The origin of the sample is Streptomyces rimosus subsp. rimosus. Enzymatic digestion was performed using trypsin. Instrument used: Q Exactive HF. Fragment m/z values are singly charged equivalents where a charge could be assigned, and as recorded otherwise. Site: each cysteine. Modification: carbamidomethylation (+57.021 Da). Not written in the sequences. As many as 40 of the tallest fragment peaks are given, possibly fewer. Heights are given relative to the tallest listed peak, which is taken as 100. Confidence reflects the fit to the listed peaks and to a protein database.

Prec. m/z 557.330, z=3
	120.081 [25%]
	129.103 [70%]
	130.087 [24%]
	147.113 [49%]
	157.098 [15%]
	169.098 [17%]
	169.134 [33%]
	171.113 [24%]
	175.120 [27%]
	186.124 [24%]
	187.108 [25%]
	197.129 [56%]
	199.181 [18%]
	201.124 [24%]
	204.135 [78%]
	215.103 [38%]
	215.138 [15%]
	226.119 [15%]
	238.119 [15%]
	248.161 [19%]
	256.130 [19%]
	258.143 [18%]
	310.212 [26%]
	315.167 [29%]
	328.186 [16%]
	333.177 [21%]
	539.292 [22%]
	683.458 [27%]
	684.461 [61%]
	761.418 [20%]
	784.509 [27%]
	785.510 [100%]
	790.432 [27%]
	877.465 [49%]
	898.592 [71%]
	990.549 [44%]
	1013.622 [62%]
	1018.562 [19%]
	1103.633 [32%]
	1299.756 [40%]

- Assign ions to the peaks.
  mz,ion
147.113,y1 +K
790.432,y7
877.465,y8 +S
990.549,y9 +L
1103.633,y10 +I
1299.756,y12 +PV
171.113,b2 +LG
258.143,b3 +S
129.103,y1-H2O
130.087,y1-NH3
310.212,int. LPV

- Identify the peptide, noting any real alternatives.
  LGSLPVILSGSEELKK, 99%